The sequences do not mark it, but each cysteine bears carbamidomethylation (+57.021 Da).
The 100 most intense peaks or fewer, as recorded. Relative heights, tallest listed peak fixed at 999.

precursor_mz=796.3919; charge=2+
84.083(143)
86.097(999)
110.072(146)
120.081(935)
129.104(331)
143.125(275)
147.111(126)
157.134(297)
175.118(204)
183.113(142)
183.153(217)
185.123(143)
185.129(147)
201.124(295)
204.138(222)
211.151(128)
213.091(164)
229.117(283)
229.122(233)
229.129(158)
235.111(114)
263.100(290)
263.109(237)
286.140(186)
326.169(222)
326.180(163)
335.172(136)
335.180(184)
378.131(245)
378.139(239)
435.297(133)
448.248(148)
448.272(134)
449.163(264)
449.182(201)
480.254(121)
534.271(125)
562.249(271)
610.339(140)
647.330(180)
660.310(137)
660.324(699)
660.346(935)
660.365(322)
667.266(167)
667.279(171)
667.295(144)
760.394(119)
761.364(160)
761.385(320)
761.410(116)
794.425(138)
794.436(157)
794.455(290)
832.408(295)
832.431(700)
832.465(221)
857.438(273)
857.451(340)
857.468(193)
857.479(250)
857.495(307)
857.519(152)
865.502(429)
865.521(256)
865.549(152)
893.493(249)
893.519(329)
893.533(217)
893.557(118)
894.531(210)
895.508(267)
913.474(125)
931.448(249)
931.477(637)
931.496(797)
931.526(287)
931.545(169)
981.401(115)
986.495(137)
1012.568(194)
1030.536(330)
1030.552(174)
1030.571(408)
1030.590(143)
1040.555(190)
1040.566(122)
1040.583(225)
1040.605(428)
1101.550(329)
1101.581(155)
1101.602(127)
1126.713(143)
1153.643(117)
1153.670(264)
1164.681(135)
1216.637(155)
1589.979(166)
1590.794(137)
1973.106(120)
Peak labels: y1 147.11, y2 204.14, y3 335.17, y6 660.35, y7 761.39, y8 832.43, y9 931.50, y10 1030.55, y11 1101.60, y12 1216.64, b2 229.12, b5 562.25, b7 760.39, y1-H2O 129.10, y9-H2O 913.47, y10-H2O 1012.57, a2 201.12, DAV internal 286.14, DFD internal 378.13, Imm-L/I 86.10, Imm-F 120.08
Proposed sequence: LDFDAVVATPDLMGK (0.90)
Molecular formula: C71H114N16O23S
Calculated monoisotopic mass: 1590.7963 Da
Mass error: -17.0 ppm
Share of listed intensity explained: 31%
Bonds covered: 11 of 14
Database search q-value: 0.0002
Species: Streptomyces globisporus

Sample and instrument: Sample: Streptomyces globisporus. Sample conditions: material: mycelium; setting: rhizosphere isolate of wild medicinal plants; medium: ISP-4 broth; time: 3 days growth; extract: intracellular proteins, tryptic digest. The protease here was trypsin. The peptides were measured on TripleTOF 5600.